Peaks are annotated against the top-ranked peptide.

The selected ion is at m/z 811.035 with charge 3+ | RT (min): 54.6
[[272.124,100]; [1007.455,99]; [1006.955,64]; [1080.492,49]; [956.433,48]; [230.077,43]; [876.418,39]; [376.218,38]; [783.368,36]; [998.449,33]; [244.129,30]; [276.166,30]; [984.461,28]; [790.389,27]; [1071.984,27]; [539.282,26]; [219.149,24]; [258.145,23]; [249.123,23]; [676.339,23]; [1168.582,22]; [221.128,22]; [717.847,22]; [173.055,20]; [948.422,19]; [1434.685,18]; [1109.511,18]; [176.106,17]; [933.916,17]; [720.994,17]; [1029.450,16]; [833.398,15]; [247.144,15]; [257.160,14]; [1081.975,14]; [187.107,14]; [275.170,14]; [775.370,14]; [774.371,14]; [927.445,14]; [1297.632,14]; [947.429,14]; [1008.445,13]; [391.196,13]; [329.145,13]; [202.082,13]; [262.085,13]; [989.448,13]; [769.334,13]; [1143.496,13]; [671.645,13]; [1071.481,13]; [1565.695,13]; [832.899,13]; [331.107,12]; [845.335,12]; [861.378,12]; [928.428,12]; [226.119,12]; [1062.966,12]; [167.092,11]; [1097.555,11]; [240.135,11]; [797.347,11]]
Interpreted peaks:
275.170 → y2
376.218 → y3
539.282 → y4
676.339 → y5
790.389 → y6
984.461 → y7
1097.555 → y8
1168.582 → y9
1297.632 → y10
1434.685 → y11
717.847 → y11++
783.368 → y12++
832.899 → y13++
876.418 → y14++
956.433 → y15++
1006.955 → y16++
1080.492 → y17++
173.055 → b2
272.124 → b3
257.160 → y2-H2O
258.145 → y2-NH3
774.371 → y12-H2O++
947.429 → y15-H2O++
998.449 → y16-NH3++
1071.481 → y17-H2O++
1071.984 → y17-NH3++
244.129 → a3
187.107 → internal SV
219.149 → internal VF-CO
221.128 → internal FT-CO
247.144 → internal VF
249.123 → internal FT
262.085 → internal TC[Carbamidomethyl]
833.398 → y13++ 13C
1007.455 → y16++ 13C
Interpretation: GDVFTC[Carbamidomethyl]SVMHEALH[Carbamidomethyl]NHYTQK - favoured
Measured neutral mass: 2430.083 Da

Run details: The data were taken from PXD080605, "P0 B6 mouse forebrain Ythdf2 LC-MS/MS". Species: Mus musculus. The study identifies proteins that interact with the m6A reader Ythdf2 in newborn (P0) mouse forebrain, and asks how m6A loss changes these interactions. Forebrain lysates from Mettl14 Nestin-Cre conditional knockout and wild-type mice were immunoprecipitated with an anti-Ythdf2 antibody or with control IgG, and the bound proteins were analysed by LC-MS/MS. Sample details: strain: C57BL/6; material: forebrain; time: postnatal day 0; genotype: Mettl14 conditional knockout (Nestin-Cre); treatment: Ythdf2 antibody pull-down; extract: co-immunoprecipitation, in-gel digest. Proteolysis: trypsin. Measured on Q Exactive Plus (HCD).